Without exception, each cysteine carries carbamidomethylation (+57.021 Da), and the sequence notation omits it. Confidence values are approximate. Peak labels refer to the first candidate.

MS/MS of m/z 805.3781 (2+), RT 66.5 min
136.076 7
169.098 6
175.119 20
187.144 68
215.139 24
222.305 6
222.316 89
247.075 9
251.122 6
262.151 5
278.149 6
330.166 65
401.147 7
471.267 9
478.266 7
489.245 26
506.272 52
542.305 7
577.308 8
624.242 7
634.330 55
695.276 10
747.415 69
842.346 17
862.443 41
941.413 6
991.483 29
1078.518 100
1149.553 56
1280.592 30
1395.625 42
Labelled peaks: y1 = 175.119 | y4 = 506.272 | y5 = 577.308 | y6 = 634.330 | y7 = 747.415 | y8 = 862.443 | y9 = 991.483 | y10 = 1078.518 | y11 = 1149.553 | y12 = 1280.592 | y13 = 1395.625 | b2 = 215.139 | b3 = 330.166 | y4-NH3 = 489.245 | a2 = 187.144 | internal AP = 169.098 | internal DM = 247.075 | immonium Y = 136.076
Top hit: TLDMASEDLGAPAYR
Conf.: 99%
Modifications: none | Precursor mass error: -2.3 ppm | Share of listed intensity explained: 80% | Bonds covered: 11 of 14 | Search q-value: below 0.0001 | Taxon: Cajanus cajan | Precursor neutral mass: 1608.742 Da | Residues the ladder does not order: T1-L2, P12-Y14

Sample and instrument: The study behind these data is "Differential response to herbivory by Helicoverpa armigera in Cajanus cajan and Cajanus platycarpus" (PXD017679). Species: Cajanus cajan. Conditions of this sample: material: leaf. For digestion, trypsin was used. Spectrometer: Q Exactive HF.